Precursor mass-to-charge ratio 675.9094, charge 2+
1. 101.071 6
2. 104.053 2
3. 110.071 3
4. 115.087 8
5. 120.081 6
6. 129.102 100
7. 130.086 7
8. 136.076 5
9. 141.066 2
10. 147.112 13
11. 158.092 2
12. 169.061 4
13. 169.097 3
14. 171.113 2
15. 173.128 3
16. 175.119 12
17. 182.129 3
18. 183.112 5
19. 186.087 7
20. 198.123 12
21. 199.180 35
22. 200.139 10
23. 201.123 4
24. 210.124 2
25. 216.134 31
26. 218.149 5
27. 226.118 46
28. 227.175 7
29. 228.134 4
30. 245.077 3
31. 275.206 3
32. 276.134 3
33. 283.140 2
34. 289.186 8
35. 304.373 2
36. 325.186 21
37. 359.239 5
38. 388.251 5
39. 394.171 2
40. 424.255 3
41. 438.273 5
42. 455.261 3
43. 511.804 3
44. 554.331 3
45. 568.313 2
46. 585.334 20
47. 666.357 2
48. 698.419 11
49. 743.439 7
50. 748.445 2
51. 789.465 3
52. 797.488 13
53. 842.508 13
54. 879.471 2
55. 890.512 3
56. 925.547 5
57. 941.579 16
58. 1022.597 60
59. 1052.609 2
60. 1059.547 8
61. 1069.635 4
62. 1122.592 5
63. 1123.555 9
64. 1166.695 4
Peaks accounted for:
m/z 101.07: imm Q
m/z 158.09: y(1)-NH3
m/z 173.13: a(2)
m/z 175.12: y(1)
m/z 183.11: b(2)-H2O
m/z 201.12: b(2)
m/z 325.19: int(PQV)
m/z 359.24: y(3)
m/z 438.27: int(PQVI)
m/z 511.80: y(9)++
m/z 554.33: b(5)
m/z 568.31: y(5)-NH3
m/z 585.33: y(5)
m/z 698.42: y(6)
m/z 797.49: y(7)
m/z 925.55: y(8)
m/z 1022.60: y(9)
Leading candidate: ISKPQVIPEALR
Confidence in the match: very strong
Not ruled out: -
Modified residues: none
Elemental formula: C61H107N17O17
Calculated mass: 1349.8031 Da
Error: +0.9 ppm
Explained intensity: 29%
Backbone bonds with an ion: 8 of 11
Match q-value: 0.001
Precursor neutral mass: 1349.804 Da
Residues the ladder does not order: I1-S2, P8-E9, A10-L11

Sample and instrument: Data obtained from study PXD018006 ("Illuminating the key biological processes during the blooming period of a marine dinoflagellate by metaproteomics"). The sample was prepared from Prorocentrum donghaiense. The sample: material: cells (field phytoplankton); setting: coastal sea, dinoflagellate bloom area; extract: tryptic peptides, high-pH reversed-phase fraction. The protease here was trypsin. Fragmentation was carried out by HCD, with Q Exactive HF as the instrument.